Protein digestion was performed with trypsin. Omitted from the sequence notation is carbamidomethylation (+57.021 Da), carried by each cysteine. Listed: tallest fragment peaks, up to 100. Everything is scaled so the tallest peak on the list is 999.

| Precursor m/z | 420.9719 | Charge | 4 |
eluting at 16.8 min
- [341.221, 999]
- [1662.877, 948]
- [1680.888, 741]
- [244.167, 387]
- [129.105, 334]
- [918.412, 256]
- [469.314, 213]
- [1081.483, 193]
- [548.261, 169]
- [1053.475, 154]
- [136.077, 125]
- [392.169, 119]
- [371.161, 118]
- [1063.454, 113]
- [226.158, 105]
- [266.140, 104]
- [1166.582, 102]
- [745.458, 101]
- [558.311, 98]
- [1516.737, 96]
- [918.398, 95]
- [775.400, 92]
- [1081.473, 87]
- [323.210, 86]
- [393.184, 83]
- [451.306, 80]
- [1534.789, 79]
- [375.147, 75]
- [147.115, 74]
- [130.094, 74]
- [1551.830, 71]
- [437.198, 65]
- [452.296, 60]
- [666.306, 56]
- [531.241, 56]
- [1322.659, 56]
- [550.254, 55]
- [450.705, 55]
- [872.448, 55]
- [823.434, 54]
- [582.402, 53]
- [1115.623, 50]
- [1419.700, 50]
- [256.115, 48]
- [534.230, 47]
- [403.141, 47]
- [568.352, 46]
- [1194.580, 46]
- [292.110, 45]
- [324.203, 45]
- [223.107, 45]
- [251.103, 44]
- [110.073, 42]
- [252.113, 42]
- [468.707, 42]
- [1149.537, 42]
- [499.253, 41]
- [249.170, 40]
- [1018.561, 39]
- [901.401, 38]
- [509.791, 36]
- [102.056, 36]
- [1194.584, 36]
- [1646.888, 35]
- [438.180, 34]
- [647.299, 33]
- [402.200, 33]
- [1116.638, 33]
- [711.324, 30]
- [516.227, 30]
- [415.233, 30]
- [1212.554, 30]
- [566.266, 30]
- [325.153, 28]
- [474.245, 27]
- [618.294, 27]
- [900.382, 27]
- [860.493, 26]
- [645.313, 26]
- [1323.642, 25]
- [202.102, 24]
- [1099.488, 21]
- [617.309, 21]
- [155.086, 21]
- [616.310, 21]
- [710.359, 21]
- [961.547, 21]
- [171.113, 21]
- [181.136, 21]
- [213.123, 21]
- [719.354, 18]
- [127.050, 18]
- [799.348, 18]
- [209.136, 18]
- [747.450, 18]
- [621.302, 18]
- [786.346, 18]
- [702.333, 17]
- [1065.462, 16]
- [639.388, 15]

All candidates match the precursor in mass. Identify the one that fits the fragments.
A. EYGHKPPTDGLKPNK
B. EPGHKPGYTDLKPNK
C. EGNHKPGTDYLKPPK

C, that is, EGNHKPGTDYLKPPK. Per candidate, the matched b and y ions number 4 for A, 4 for B and 23 for C.

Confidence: 0.99
Labelled peaks:
ion	m/z
a1	102.06
H immonium	110.07
y1-H2O	129.11
Y immonium	136.08
y1	147.12
y3²⁺	171.11
y2-H2O	226.16
y2	244.17
int. NH	252.11
y3-H2O	323.21
y3	341.22
int. PGTD	371.16
b8-H2O²⁺	402.20
y11³⁺	415.23
b4	438.18
y4-H2O	451.31
y4-NH3	452.30
b9²⁺	468.71
y4	469.31
y9²⁺	509.79
b5-H2O	548.26
b10²⁺	550.25
y10²⁺	558.31
b5	566.27
y5	582.40
b6-H2O	645.31
b7-H2O	702.33
b13-H2O²⁺	710.36
b13²⁺	719.35
y6	745.46
y7	860.49
b9-H2O	918.41
y8	961.55
y9	1018.56
b10-H2O	1081.47
b10	1099.49
y10	1115.62
b11-H2O	1194.58
b11	1212.55
b12-H2O	1322.66
b12-NH3	1323.64
b13-H2O	1419.70
b14-H2O	1516.74
b14	1534.79
y14	1551.83
prec	1680.89